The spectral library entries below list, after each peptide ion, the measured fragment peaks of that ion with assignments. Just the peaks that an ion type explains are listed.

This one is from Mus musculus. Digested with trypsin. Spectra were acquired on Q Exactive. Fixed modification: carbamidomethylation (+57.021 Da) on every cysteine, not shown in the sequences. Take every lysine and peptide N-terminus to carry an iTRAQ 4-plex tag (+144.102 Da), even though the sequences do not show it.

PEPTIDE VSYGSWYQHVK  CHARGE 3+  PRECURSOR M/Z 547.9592
101.071;0.05 imm Q
110.071;0.24 imm H
136.076;0.51 imm Y
145.108;0.30 tag ion
159.092;0.35 imm W
244.177;0.07 b1
264.175;0.12 y3^2
291.215;1.00 y1
390.283;0.44 y2
466.278;0.05 a3
494.272;0.07 b3
527.342;0.24 y3
551.295;0.12 b4
610.332;0.06 a5
620.316;0.24 b5-H2O
638.326;0.23 b5
638.377;0.11 y4-NH3
796.412;0.10 a6
806.396;0.10 b6-H2O
818.466;0.06 y5
824.408;0.07 b6
Confidence in the match: 0.99